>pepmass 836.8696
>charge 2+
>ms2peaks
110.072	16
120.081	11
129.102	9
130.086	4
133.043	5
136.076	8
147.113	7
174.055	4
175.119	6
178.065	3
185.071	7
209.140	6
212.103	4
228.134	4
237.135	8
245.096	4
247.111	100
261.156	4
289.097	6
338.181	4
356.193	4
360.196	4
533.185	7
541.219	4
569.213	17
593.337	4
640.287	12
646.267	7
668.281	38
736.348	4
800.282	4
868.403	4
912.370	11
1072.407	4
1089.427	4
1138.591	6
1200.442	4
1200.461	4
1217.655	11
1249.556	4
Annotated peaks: 247.111 y2; 360.196 y3; 569.213 b5; 668.281 b6; 912.370 b8; 1072.407 b9; 1200.461 b10; 541.219 a5; 640.287 a6; 209.140 VH-CO internal; 237.135 VH internal; 245.096 PM(ox) internal; 289.097 C(cam)Q internal; 533.185 PM(ox)C(cam)Q internal; 646.267 PM(ox)C(cam)QL internal; 110.072 Imm-H; 133.043 Imm-C(cam)
Proposed sequence: GC(cam)DVHVPM(ox)C(cam)QLLPM (confidence 95%)
Theoretical neutral mass: 1671.7241 Da; Precursor mass error: +0.3 ppm; Bond coverage: 7 of 13; Observed mass: 1671.725 Da; Peptide ends: one end was not made by the enzyme; Residues the ladder does not order: G1-H5, P7-M8, P13-M14

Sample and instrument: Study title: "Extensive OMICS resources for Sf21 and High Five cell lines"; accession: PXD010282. The study's record names Spodoptera frugiperda and Trichoplusia ni. Sample conditions: strain: Sf21; material: cells; extract: tryptic peptides, high pH reversed-phase prefractionated; method: MaxQuant Andromeda peak list, HCD FTMS. Cleaved with trypsin. Where isotope peaks gave a fragment's charge, it was converted to its singly charged m/z.